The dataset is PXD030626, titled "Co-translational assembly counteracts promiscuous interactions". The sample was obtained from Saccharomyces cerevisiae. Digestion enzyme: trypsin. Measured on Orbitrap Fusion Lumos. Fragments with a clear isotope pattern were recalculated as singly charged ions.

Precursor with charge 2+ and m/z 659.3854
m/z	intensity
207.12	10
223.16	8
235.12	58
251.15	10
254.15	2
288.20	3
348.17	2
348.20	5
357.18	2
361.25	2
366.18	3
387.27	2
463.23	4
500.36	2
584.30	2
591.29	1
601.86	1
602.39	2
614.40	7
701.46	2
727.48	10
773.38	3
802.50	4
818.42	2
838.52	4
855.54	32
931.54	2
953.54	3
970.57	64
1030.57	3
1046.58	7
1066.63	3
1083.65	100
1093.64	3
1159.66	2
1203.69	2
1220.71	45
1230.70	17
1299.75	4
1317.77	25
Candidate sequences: {"QYLSSRVVPLR": "tentative, 60%"}
Peaks accounted for: 288.20 y2; 1030.57 b9; 1317.77 prec